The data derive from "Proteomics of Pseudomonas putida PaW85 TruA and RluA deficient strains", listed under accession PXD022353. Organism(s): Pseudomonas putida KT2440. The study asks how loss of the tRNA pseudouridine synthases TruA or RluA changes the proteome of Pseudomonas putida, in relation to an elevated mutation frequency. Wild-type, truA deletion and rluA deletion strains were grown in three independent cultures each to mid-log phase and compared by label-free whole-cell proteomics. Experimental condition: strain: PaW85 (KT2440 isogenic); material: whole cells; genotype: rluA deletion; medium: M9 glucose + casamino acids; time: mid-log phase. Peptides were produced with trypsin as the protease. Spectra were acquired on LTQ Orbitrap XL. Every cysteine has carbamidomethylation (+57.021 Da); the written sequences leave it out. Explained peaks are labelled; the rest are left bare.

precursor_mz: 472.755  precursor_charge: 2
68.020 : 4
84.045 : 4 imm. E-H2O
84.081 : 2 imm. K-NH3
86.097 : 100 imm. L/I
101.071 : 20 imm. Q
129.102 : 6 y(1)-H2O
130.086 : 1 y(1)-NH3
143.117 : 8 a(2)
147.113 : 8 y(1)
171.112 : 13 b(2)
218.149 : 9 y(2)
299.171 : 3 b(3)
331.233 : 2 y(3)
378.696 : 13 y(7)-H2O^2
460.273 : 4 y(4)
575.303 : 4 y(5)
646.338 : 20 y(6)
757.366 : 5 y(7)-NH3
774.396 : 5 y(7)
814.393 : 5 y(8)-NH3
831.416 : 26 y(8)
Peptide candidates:
- LGQADEIAK, 0.99
Chemical formula: C40H69N11O15
Calculated mass: 943.4975 Da
Share of listed intensity explained: 99%
Bond coverage: 8 of 8
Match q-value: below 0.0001
Source protein: 3-oxoacyl-[acyl-carrier-protein] reductase (fabG, Q88LL6)
Residues: 212-220
Species: Pseudomonas putida
Precursor neutral mass: 943.495 Da
Order not fixed by the main ion series: none